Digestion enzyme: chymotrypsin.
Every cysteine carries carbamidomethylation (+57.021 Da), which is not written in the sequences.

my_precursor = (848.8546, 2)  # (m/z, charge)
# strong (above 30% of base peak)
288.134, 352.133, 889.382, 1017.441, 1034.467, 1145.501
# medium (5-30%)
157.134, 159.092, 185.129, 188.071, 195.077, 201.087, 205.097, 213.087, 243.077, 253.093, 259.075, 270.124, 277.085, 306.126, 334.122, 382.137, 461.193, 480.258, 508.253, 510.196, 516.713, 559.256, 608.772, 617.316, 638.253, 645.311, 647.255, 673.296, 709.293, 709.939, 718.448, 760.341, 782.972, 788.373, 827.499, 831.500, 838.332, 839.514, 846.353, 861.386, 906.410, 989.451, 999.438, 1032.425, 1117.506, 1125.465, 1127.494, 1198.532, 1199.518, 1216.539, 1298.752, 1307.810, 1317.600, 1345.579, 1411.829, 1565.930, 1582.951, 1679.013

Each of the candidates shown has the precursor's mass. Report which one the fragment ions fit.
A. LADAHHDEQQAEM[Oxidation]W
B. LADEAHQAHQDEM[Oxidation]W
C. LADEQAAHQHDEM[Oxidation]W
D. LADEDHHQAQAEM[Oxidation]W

A, namely LADAHHDEQQAEM[Oxidation]W.

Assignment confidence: firm, 99%
Assigned peaks: b_10 at 1145.501, b_9 at 1017.441, y_2 at 352.133, b_8 at 889.382, y_2-CH4SO at 288.134, b_7 at 760.341, b_5 at 508.253, b_6 at 645.311, b_11 at 1216.539, imm. W at 159.092, a_5 at 480.258, b_12 at 1345.579, b_11^2+ at 608.772, internal EM[Oxidation] at 277.085, y_1 at 205.097, internal EM[Oxidation]-H2O at 259.075, a_6 at 617.316, b_12^2+ at 673.296, internal HDEQ at 510.196, b_10-H2O at 1127.494, a_9 at 989.451, b_11-NH3 at 1199.518, y_2-H2O at 334.122, b_2 at 185.129, internal DAHH at 461.193, internal AE at 201.087, internal HDE at 382.137, b_9-H2O at 999.438, a_8 at 861.386, a_10 at 1117.506, a_2 at 157.134, internal HD at 253.093, y_9-CH4SO at 1125.465, b_11-H2O at 1198.532